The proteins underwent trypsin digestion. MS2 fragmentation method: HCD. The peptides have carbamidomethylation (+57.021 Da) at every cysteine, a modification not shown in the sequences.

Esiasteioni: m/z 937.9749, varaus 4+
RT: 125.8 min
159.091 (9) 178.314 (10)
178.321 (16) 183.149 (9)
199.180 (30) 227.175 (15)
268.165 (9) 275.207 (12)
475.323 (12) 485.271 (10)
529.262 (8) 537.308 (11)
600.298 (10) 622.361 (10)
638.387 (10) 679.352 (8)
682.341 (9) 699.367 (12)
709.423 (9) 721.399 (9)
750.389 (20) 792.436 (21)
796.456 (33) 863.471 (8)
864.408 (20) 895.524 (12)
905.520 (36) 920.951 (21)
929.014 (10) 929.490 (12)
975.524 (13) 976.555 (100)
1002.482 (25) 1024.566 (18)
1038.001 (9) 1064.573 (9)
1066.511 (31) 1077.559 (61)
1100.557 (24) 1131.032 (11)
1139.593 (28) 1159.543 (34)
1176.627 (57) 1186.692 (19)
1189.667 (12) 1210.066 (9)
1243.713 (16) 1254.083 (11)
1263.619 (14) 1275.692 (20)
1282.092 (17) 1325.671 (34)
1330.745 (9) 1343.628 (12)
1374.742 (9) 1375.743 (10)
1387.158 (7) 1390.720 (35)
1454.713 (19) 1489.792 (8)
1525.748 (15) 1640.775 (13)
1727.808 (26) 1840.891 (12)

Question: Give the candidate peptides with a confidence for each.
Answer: LINSGVHAIAPLGSTGEGAYLSDAEWDEVSAYSIKK (99%)

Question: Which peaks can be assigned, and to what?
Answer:
ion	m/z
y2	275.207
y4	475.323
y5	638.387
y6	709.423
y7	796.456
y8	895.524
y9	1024.566
y10	1139.593
y11	1325.671
y12	1454.713
y13	1525.748
y14	1640.775
y15	1727.808
y15^2	864.408
y16	1840.891
y16^2	920.951
y17^2	1002.482
y18^2	1038.001
y19^2	1066.511
y20^2	1131.032
y21^2	1159.543
y22^2	1210.066
y24^2	1282.092
y26^2	1387.158
b2	227.175
b5	485.271
b7	721.399
b8	792.436
b9	905.520
b10	976.555
b11^2	537.308
b12	1186.692
b13	1243.713
b13^2	622.361
b14	1330.745
a2	199.180
internal PLG	268.165
immonium W	159.091